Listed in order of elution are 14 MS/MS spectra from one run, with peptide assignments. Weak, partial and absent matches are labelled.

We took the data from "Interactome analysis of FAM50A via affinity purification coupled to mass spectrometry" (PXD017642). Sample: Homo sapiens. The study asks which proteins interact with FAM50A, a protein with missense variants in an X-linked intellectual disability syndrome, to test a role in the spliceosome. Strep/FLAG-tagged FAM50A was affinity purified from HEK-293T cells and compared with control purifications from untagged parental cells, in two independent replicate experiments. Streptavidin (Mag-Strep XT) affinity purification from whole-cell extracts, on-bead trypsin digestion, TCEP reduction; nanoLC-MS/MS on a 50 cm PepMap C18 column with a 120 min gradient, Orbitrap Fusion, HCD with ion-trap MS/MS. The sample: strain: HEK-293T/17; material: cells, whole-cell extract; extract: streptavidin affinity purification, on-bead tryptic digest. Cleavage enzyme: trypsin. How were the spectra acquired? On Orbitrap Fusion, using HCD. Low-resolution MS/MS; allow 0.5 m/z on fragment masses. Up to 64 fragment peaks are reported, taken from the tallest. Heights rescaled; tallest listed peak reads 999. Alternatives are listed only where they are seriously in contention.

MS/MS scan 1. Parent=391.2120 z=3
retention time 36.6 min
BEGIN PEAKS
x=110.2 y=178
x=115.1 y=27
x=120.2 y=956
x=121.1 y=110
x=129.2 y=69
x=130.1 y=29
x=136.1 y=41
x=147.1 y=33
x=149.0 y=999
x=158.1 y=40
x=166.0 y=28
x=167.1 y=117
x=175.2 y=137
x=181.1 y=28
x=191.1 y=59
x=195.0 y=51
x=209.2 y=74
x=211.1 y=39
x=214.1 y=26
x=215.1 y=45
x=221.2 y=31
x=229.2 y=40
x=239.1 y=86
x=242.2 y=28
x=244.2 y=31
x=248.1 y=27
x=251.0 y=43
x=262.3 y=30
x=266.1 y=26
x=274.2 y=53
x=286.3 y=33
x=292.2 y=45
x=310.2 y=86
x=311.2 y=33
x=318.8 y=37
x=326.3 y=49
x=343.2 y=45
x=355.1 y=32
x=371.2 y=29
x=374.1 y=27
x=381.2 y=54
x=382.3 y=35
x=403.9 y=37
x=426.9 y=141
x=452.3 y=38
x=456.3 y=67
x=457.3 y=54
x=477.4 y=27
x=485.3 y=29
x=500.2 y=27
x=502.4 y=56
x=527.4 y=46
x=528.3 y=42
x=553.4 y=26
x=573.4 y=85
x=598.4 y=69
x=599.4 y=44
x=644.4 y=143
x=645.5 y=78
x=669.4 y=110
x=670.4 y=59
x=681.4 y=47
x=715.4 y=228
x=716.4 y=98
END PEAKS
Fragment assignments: 175.2 y1+, 274.2 y2+, 502.4 y4+, 573.4 y5+, 644.4 y6+, 715.4 y7+, 426.9 y8++, 371.2 y3-H2O+, 292.2 a3+, 110.2 H immonium, 120.2 F immonium, 645.5 y6+ isotope, 716.4 y7+ isotope
Candidate peptides:
1. FATHAAALS[Formyl]VR	fairly confident
PTMs: formylation on S9; Protein's organism: Homo sapiens

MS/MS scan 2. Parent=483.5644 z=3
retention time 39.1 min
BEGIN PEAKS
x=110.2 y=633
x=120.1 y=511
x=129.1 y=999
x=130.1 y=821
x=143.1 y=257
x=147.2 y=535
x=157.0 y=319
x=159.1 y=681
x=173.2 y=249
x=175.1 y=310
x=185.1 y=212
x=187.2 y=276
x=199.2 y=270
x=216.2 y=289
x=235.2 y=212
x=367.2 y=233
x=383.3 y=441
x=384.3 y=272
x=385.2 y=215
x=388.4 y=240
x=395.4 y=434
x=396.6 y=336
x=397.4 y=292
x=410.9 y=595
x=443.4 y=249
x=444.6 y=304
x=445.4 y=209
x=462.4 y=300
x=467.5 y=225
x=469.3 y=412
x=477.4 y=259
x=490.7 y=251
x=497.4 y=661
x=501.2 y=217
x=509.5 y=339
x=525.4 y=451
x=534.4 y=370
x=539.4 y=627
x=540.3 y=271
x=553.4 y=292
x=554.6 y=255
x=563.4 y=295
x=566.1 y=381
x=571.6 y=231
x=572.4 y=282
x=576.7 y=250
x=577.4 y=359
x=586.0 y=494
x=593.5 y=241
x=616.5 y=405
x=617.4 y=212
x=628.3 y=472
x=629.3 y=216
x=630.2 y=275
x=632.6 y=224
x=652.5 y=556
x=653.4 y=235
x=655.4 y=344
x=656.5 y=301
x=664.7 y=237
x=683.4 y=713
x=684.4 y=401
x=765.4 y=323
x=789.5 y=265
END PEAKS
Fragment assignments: 147.2 y1+, 628.3 y6+, 765.4 y7+, 383.3 y7++, 497.4 b5+, 683.4 b6+, 410.9 b7++, 462.4 b8++, 490.7 b9++, 534.4 b10++, 586.0 b11++, 367.2 b4-NH3+, 129.1 a1+ or y1-H2O+, 525.4 y5+ or b10-H2O++, 477.4 parent-H2O+++, 110.2 H immonium, 159.1 W immonium, 629.3 y6+ isotope, 684.4 b6+ isotope
Candidate peptides:
1. RAVGIWHCGSCMK picked at isotope +1	fairly confident
Protein's organism: Homo sapiens

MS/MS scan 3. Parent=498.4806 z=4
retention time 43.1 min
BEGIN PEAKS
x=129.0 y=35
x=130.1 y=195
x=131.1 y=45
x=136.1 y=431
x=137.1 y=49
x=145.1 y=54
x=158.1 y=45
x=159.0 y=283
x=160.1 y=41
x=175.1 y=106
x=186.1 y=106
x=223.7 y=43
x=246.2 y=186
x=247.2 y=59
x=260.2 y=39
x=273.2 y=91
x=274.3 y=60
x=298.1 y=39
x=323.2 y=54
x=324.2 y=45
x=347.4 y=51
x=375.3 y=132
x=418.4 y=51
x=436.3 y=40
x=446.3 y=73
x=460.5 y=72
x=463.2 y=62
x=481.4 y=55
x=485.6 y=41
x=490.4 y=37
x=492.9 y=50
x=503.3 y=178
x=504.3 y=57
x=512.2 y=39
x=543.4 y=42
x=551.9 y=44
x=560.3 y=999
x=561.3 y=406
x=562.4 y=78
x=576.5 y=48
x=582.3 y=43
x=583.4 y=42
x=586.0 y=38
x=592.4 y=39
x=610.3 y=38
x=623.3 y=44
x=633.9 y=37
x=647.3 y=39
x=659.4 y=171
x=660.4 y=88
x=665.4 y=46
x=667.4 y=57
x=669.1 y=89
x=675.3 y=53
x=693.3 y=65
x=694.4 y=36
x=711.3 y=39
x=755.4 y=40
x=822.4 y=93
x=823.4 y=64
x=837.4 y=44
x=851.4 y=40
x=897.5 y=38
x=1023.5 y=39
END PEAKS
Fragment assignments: 175.1 y1+, 246.2 y2+, 375.3 y3+, 446.3 y4+, 223.7 y4++, 503.3 y5+, 560.3 y6+, 659.4 y7+, 822.4 y8+, 186.1 b2+, 323.2 b3+, 610.3 b6+, 711.3 b7+, 897.5 b8+, 492.9 b9++, 463.2 b5-H2O+, 592.4 b6-H2O+, 693.3 b7-H2O+, 1023.5 b10-H2O+, 136.1 Y immonium, 159.0 W immonium, 561.3 y6+ isotope, 660.4 y7+ isotope, 823.4 y8+ isotope
Candidate peptides:
1. NAHSAT[Formyl]TWSGQYVGGAEAR	tentative
2. NAHSATT[Formyl]WSGQYVGGAEAR	doubtful
3. NAHS[Formyl]ATTWSGQYVGGAEAR	doubtful
Protein's organism: Streptomyces avidinii

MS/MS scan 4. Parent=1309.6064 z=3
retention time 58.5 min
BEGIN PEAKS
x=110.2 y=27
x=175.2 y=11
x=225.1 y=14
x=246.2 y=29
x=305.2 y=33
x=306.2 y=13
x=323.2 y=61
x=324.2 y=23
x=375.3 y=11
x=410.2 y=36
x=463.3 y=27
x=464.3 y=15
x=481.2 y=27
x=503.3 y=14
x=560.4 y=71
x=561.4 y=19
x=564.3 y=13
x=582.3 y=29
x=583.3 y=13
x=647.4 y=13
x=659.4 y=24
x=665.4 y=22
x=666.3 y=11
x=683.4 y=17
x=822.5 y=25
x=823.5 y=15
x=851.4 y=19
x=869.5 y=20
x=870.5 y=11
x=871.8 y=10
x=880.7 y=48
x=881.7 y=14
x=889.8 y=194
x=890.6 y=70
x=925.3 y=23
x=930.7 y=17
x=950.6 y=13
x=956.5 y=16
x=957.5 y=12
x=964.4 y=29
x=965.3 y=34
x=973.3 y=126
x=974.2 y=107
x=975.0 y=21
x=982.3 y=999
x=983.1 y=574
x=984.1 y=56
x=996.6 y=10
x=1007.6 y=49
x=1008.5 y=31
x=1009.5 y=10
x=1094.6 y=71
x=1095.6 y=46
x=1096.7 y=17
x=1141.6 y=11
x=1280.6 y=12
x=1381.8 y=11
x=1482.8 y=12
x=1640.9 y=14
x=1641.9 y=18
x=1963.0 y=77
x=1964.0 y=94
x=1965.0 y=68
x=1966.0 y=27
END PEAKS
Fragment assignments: no ion series assigned
Candidate peptides: not identified

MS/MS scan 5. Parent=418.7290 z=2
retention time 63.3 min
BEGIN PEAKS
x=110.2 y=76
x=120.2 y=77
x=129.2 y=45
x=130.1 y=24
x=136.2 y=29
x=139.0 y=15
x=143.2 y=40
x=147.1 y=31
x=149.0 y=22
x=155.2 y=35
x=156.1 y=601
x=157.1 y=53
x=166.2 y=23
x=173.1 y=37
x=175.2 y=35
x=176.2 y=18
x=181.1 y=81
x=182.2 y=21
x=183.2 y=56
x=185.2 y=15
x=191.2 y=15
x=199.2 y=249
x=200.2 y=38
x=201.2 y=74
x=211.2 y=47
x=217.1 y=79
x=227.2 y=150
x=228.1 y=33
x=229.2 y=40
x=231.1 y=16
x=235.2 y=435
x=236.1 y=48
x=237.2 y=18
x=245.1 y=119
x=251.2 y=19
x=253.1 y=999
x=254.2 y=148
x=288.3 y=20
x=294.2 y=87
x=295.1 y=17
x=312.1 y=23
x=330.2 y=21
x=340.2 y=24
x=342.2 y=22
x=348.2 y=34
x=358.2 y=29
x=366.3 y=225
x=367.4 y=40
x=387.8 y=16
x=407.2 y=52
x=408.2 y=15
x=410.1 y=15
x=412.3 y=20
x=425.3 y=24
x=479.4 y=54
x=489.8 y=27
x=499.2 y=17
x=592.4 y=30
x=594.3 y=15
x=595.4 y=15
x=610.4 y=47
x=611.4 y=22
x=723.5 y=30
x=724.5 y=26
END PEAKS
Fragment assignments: 156.1 y1+, 253.1 y2+, 366.3 y3+, 479.4 y4+, 592.4 y5+, 245.1 b2+, 358.2 b3+, 235.2 y2-H2O+, 348.2 y3-H2O+, 227.2 b2-H2O+, 340.2 b3-H2O+, 217.1 a2+, 330.2 a3+, 110.2 H immonium, 367.4 y3+ isotope
Candidate peptides:
1. EDLIIPH	tentative
2. EDLILPH	tentative

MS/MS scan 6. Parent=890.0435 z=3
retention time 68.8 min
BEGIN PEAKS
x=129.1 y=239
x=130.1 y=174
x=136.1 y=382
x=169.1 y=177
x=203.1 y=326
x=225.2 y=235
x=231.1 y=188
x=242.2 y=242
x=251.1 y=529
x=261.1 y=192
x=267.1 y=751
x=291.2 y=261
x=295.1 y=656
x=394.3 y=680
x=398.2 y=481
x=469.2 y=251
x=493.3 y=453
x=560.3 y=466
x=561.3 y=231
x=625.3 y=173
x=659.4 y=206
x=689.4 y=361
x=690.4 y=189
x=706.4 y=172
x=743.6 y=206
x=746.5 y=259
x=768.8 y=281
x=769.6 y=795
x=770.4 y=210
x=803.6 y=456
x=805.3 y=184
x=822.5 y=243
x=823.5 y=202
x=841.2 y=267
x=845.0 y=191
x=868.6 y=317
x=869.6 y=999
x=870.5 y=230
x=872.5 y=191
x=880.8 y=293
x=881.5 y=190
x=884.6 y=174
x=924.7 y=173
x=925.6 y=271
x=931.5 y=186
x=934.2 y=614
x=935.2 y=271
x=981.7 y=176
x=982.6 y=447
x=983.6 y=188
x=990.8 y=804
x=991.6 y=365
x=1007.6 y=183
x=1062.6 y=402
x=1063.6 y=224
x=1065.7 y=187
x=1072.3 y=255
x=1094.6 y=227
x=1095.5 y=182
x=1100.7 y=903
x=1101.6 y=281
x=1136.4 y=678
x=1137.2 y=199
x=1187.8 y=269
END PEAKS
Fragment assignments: 291.2 y3+, 394.3 y4+, 493.3 y5+, 689.4 y7+, 746.5 y8+, 803.6 y9+, 1062.6 y12+, 869.6 y19++, 934.2 y20++, 1072.3 y22++, 1100.7 y23++, 1136.4 y24++, 1187.8 y25++, 295.1 b2+, 398.2 b3+, 469.2 b4+, 931.5 b8+, 129.1 y1-H2O+, 872.5 y10-H2O+, 267.1 a2+, 841.2 y18++ or y26+++, 990.8 y21++ or b20++, 136.1 Y immonium, 690.4 y7+ isotope, 1063.6 y12+ isotope
Candidate peptides:
1. M[+15.9949]FCAGYLEGGKDSCQGDSGGPVVCSGK	fairly confident
Protein's organism: Bos taurus

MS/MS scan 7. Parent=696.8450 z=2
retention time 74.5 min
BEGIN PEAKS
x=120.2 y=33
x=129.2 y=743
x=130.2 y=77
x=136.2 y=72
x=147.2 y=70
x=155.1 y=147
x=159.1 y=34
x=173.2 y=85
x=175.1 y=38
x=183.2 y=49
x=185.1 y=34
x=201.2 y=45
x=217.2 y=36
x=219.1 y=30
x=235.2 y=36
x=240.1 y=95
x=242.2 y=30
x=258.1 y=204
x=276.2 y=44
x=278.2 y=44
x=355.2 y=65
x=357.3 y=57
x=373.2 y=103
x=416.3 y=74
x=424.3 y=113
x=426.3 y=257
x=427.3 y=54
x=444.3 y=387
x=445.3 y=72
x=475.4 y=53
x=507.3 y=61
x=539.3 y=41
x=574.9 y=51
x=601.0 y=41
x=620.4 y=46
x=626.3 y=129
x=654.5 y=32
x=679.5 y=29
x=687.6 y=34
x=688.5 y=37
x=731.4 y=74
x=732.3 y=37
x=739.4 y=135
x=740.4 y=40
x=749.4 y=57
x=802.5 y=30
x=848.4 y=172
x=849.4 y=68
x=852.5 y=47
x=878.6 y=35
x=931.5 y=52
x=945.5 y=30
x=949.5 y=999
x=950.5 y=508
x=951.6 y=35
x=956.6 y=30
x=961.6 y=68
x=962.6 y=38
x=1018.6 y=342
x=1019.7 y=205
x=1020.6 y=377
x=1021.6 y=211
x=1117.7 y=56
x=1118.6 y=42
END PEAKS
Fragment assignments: 147.2 y1+, 424.3 y4+, 539.3 y5+, 626.3 y6+, 739.4 y7+, 852.5 y8+, 949.5 y9+, 475.4 y9++, 1020.6 y10+, 574.9 y11++, 373.2 b3+, 444.3 b4+, 654.5 b6+, 129.2 y1-H2O+, 931.5 y9-H2O+, 355.2 b3-H2O+, 426.3 b4-H2O+, 217.2 a2+, 416.3 a4+, 445.3 b4+ isotope, 740.4 y7+ isotope, 950.5 y9+ isotope, 1021.6 y10+ isotope
Candidate peptides:
1. [+27.9949]-CLKAPILSDSSCK	doubtful
2. CLK[+27.9949]APILSDSSCK	doubtful

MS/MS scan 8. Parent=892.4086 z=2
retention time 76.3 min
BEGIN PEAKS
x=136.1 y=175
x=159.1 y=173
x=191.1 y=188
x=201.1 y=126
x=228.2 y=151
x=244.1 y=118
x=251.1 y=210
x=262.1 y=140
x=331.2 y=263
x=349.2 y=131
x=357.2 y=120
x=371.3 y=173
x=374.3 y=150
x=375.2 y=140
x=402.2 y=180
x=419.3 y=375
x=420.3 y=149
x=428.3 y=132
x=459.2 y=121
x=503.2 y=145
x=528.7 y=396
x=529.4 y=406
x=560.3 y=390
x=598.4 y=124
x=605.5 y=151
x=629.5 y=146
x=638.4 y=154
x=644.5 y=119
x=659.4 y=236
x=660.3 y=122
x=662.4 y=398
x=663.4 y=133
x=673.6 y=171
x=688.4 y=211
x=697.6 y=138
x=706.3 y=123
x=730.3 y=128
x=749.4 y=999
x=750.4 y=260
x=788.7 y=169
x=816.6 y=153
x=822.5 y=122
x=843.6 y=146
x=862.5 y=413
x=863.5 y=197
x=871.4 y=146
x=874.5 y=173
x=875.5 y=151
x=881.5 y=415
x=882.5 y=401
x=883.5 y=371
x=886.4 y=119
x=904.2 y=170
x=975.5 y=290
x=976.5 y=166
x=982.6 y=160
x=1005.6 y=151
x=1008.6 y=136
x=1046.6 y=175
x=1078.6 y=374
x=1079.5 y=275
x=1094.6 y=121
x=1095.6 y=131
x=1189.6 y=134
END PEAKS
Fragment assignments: 419.3 y4+, 605.5 y5+, 662.4 y6+, 749.4 y7+, 862.5 y8+, 975.5 y9+, 1078.6 y10+, 191.1 b2+, 262.1 b3+, 349.2 b4+, 706.3 b8+, 1189.6 y11-NH3+, 244.1 b3-H2O+, 331.2 b4-H2O+, 459.2 b6-H2O+, 560.3 b7-H2O+, 688.4 b8-H2O+, 1094.6 a12+, 402.2 y4-NH3+ or b5-H2O+, 159.1 W immonium, 663.4 y6+ isotope, 750.4 y7+ isotope, 863.5 y8+ isotope, 976.5 y9+ isotope, 1079.5 y10+ isotope
Candidate peptides:
1. SCASAGTQCLISGWGNTK	fairly confident
Protein's organism: Bos taurus

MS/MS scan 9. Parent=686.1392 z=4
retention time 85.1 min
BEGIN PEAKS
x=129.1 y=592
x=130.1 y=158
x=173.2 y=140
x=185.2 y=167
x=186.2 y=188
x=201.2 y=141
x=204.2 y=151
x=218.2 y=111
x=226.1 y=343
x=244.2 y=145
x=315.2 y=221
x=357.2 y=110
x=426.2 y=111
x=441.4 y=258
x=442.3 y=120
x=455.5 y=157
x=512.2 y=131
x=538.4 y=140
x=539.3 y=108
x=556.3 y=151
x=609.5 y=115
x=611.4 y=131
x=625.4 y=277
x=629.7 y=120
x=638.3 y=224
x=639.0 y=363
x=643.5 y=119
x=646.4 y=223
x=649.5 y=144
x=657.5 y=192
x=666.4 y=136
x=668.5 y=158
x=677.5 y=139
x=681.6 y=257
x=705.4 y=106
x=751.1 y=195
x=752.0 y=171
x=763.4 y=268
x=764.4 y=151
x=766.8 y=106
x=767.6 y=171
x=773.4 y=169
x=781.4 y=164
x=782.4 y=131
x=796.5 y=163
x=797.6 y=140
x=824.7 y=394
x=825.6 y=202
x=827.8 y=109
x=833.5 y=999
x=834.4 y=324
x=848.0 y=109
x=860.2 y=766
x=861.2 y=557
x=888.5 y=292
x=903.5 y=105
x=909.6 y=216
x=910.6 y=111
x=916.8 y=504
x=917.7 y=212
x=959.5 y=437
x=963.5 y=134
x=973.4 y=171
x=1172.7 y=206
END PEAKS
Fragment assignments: 218.2 y2+, 646.4 y6+, 903.5 y8+, 766.8 y14++, 824.7 y15++, 860.2 y16++, 916.8 y17++, 973.4 y18++, 763.4 y21+++, 833.5 y23+++, 244.2 b2+, 796.5 b7+, 909.6 b8+, 455.5 b8++, 129.1 y1-H2O+, 201.2 y2-NH3+, 226.1 b2-H2O+, 681.6 parent-H2O++++, 910.6 b8+ isotope
Candidate peptides:
1. DKPLKDVIIADCGKIEVEKPFAIAK picked at isotope +1	fairly confident
Protein's organism: Homo sapiens

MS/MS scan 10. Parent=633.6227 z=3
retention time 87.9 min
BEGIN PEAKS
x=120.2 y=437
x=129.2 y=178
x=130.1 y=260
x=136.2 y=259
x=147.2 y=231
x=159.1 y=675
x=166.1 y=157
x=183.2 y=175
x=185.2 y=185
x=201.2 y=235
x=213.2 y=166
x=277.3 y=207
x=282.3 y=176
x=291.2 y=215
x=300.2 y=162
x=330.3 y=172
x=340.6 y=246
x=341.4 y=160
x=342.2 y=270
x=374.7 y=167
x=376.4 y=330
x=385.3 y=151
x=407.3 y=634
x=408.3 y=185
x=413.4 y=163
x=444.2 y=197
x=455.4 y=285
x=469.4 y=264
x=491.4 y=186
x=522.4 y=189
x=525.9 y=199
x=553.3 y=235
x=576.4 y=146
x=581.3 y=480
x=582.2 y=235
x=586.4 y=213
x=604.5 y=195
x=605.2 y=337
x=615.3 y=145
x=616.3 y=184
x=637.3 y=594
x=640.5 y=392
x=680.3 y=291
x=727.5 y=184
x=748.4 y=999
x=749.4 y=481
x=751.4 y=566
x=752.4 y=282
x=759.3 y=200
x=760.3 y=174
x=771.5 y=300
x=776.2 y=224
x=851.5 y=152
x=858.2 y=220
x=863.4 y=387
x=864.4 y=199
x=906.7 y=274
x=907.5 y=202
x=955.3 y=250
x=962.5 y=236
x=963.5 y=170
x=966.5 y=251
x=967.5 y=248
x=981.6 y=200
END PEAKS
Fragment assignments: 147.2 y1+, 407.3 y3+, 522.4 y4+, 748.4 y6+, 374.7 y6++, 863.4 y7+, 962.5 y8+, 166.1 b1+, 444.2 b3+, 581.3 b4+, 291.2 b4++, 680.3 b5+, 751.4 b6+, 376.4 b6++, 469.4 b7++, 576.4 b9++, 130.1 y1-NH3+, 120.2 F immonium, 136.2 Y immonium, 159.1 W immonium, 408.3 y3+ isotope, 582.2 b4+ isotope, 749.4 y6+ isotope, 752.4 b6+ isotope, 864.4 y7+ isotope, 963.5 y8+ isotope
Candidate peptides:
1. [Formyl]-HMFHVAWVDPEDPYK	fairly confident
PTMs: formylation on the N-terminus; Protein's organism: Homo sapiens

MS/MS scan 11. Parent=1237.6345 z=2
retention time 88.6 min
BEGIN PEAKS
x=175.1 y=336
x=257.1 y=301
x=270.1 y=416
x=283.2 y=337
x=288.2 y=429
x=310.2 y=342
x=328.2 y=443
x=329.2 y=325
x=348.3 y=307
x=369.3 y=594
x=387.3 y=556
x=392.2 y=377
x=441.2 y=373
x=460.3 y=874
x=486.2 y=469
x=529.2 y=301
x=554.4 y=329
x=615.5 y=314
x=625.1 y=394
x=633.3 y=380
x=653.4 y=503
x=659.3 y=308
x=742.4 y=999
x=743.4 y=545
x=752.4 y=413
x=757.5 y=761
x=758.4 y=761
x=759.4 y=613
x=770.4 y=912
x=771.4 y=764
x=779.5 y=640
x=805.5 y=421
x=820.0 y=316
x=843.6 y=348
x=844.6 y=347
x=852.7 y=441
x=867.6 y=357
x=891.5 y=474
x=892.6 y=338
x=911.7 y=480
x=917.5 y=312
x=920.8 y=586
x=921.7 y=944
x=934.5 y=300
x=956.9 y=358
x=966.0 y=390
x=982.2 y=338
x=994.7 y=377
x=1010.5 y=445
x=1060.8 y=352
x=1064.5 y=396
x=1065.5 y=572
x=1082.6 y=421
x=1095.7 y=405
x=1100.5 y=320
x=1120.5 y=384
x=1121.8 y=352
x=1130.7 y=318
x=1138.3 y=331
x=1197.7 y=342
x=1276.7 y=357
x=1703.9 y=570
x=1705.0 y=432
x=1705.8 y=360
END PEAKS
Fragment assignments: 175.1 y1+, 460.3 y4+, 759.4 y7+, 917.5 y9+, 1064.5 y10+, 1276.7 y12+, 1703.9 y16+, 852.7 y16++, 994.7 y18++, 387.3 b4+, 486.2 b5+, 633.3 b6+, 770.4 b7+, 867.6 b8+, 1082.6 b10+, 1197.7 b11+, 752.4 b7-H2O+, 1065.5 b10-NH3+, 270.1 b3-H2O+ or y2-H2O+, 288.2 y2+ or b3+, 1705.0 y16+ isotope
Candidate peptides:
1. VTSVVFHPSQDLVFSASPDATIR picked at isotope +1	fairly confident
PTMs: none; Protein's organism: Homo sapiens

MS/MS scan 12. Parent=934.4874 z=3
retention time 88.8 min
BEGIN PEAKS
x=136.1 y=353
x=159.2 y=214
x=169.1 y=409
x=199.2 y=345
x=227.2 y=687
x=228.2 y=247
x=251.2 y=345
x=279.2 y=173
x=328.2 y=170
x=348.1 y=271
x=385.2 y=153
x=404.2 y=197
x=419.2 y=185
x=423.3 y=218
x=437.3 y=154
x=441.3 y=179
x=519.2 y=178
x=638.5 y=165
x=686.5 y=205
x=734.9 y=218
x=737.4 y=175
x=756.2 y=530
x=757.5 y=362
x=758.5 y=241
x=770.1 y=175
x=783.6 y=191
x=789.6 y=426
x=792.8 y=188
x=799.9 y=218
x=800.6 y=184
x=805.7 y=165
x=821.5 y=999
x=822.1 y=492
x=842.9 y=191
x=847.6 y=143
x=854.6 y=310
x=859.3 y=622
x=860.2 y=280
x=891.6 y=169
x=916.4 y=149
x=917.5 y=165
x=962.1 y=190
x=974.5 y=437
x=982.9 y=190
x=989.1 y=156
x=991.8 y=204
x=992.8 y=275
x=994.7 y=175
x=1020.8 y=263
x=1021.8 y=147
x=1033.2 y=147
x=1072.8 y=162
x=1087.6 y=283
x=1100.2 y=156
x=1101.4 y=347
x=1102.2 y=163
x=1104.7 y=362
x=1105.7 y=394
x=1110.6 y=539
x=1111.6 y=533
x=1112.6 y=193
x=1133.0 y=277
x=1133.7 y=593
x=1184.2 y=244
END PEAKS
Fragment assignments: 404.2 y4+, 519.2 y5+, 842.9 y14++, 992.8 y17++, 1020.8 y18++, 737.4 y20+++, 1133.7 y21++, 756.2 y21+++, 821.5 y23+++, 859.3 y24+++, 227.2 b2+, 437.3 b4+, 800.6 b9-H2O+, 199.2 a2+, 136.1 Y immonium
Candidate peptides:
1. LILPVGPAGGNQM[Oxidation]LEQ[Deamidated]YDKLQDGSIK	doubtful
2. LILPVGPAGGNQM[Oxidation]LEQYDKLQ[Deamidated]DGSIK	doubtful
3. LILPVGPAGGN[Deamidated]QM[Oxidation]LEQYDKLQDGSIK	doubtful
4. LILPVGPAGGNQM[Oxidation]LEQYDKLQDGSIK picked at isotope +1	doubtful

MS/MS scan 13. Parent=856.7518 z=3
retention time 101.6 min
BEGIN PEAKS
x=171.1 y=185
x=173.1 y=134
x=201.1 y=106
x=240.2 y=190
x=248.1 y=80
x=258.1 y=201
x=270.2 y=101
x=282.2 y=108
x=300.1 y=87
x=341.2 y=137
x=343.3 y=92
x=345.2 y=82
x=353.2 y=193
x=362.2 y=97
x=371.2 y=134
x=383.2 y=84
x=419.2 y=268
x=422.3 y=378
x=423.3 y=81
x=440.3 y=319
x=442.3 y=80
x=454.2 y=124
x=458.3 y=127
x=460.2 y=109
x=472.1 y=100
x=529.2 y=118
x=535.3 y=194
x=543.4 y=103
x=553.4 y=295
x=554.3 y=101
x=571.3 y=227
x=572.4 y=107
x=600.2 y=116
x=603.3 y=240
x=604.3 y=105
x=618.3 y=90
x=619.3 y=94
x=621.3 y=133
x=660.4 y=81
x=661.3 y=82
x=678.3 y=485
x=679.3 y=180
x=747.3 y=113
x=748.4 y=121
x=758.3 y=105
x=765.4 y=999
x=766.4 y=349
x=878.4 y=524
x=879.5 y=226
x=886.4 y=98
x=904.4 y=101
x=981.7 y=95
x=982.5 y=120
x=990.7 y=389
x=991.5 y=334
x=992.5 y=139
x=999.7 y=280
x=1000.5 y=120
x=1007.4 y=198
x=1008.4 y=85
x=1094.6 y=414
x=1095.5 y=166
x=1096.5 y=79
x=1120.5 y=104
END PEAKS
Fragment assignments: 248.1 y2+, 362.2 y3+, 419.2 y4+, 621.3 y5+, 678.3 y6+, 765.4 y7+, 383.2 y7++, 878.4 y8+, 991.5 y9+, 1094.6 y10+, 999.7 y20++, 171.1 b2+, 258.1 b3+, 371.2 b4+, 458.3 b5+, 571.3 b6+, 345.2 y3-NH3+, 603.3 y5-H2O+, 660.4 y6-H2O+, 661.3 y6-NH3+, 747.3 y7-H2O+, 990.7 y20-H2O++, 240.2 b3-H2O+, 353.2 b4-H2O+, 440.3 b5-H2O+, 343.3 a4+, 543.4 a6+, 572.4 b6+ isotope, 679.3 y6+ isotope, 766.4 y7+ isotope, 879.5 y8+ isotope, 992.5 y9+ isotope, 1095.5 y10+ isotope
Candidate peptides:
1. VASISLPTSCASAGTQCLISGW[+15.9949]GNTK	tentative

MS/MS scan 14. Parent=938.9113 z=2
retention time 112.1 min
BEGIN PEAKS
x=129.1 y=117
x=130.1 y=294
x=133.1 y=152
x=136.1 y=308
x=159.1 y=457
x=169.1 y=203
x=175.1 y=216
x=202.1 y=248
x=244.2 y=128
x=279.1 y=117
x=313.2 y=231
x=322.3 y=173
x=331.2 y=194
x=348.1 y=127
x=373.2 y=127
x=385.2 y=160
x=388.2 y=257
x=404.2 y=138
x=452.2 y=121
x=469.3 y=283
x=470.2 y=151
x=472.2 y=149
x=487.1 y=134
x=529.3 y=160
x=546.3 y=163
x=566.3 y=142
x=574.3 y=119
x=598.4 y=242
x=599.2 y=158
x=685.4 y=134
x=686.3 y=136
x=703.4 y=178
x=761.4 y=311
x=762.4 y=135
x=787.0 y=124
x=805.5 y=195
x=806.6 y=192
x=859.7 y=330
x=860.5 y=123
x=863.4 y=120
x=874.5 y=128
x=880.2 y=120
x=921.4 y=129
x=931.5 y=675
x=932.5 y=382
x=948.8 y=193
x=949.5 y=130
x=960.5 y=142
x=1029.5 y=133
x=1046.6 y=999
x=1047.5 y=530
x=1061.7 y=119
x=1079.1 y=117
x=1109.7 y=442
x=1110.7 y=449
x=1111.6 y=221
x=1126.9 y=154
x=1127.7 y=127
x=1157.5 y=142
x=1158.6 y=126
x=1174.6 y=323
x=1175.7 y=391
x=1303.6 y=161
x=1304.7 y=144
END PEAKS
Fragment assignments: 175.1 y1+, 322.3 y2+, 469.3 y3+, 598.4 y4+, 761.4 y5+, 874.5 y6+, 931.5 y7+, 1046.6 y8+, 1174.6 y9+, 1303.6 y10+, 202.1 b2+, 331.2 b3+, 388.2 b4+, 574.3 b5+, 703.4 b6+, 1029.5 y8-NH3+, 313.2 b3-H2O+, 686.3 b6-NH3+, 546.3 a5+, 136.1 Y immonium, 159.1 W immonium, 762.4 y5+ isotope, 932.5 y7+ isotope, 1047.5 y8+ isotope, 1304.7 y10+ isotope
Candidate peptides:
1. NSEGWEQN[Deamidated]GLYEFFR	fairly confident
PTMs: deamidation on N8; Protein's organism: Homo sapiens